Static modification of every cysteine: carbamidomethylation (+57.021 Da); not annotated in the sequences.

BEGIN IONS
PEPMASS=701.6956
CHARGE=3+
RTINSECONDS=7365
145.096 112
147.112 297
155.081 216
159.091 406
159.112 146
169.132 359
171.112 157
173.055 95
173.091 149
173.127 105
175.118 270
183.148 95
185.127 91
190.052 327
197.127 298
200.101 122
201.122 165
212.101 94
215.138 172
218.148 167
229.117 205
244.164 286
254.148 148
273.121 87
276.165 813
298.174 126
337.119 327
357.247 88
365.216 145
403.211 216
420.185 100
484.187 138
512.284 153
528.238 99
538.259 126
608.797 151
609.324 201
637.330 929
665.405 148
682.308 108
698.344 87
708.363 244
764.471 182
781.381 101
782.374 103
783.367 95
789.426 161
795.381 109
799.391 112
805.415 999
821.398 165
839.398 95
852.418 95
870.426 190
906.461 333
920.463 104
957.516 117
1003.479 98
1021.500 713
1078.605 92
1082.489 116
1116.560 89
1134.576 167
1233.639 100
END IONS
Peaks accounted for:
y1	175.118
y2	276.165
y4	538.259
y6	708.363
y7	805.415
y7(2+)	403.211
y8	906.461
y10	1134.576
y11	1233.639
b2	173.091
b8	799.391
b9	870.426
y9-H2O	1003.479
y10-H2O	1116.560
b2-H2O	155.081
b3-H2O	254.148
b7-H2O	682.308
b8-H2O	781.381
b9-H2O	852.418
a2	145.096
a3	244.164
int(VA)	171.112
int(DG)	173.055
int(TV-CO)	173.127
int(TV)	201.122
int(ID)	229.117
Candidate: ATVDGQQVAVIDTPGLFDTR - 99%
Modified residues: none
Elemental formula: C91H147N25O32
Calculated mass: 2102.0644 Da
Precursor error: +0.3 ppm
Explained intensity: 43%
Bond coverage: 10 of 19
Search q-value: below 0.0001
Stretches of unproven order: A1-T2, V3-V8, I11-D12, G15-L16, F17-D18

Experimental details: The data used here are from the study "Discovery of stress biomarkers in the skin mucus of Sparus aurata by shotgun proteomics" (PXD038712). Species: Sparus aurata. Sample details: material: skin mucus; treatment: hypoxia. Enzyme used for proteolysis: trypsin. Instrument of acquisition: Q Exactive.